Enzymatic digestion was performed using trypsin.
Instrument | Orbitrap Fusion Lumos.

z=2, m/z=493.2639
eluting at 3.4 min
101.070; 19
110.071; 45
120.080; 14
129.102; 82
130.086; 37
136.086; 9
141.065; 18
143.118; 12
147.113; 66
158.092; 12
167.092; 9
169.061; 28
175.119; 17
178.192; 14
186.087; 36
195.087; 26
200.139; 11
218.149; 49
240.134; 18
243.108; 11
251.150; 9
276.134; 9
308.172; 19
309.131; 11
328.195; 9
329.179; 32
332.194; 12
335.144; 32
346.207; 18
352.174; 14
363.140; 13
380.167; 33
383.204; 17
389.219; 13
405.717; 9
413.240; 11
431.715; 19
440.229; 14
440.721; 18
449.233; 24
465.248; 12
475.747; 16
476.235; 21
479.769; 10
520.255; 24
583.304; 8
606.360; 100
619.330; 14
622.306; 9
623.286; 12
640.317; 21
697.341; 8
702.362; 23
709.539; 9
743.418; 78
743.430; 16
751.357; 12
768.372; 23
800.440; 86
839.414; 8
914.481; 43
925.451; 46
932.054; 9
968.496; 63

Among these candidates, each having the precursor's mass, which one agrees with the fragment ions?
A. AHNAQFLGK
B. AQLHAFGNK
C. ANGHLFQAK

ANGHLFQAK, labeled C.

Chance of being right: 99%
Ion assignments: 101.070 is imm(Q) | 110.071 is imm(H) | 120.080 is imm(F) | 129.102 is y1-H2O | 130.086 is y1-NH3 | 147.113 is y1 | 158.092 is a2 | 167.092 is int GH-CO | 169.061 is b2-NH3 | 186.087 is b2 | 195.087 is int GH | 200.139 is y2-H2O | 218.149 is y2 | 243.108 is b3 | 251.150 is int HL | 276.134 is int FQ | 308.172 is int GHL | 309.131 is int NGH | 328.195 is y3-H2O | 329.179 is y3-NH3 | 346.207 is y3 | 352.174 is a4 | 363.140 is b4-NH3 | 380.167 is b4 | 389.219 is int LFQ | 449.233 is y8-NH3++ | 606.360 is y5 | 622.306 is b6-H2O | 623.286 is b6-NH3 | 640.317 is b6 | 743.418 is y6 | 751.357 is b7-NH3 | 768.372 is b7 | 800.440 is y7 | 839.414 is b8 | 914.481 is y8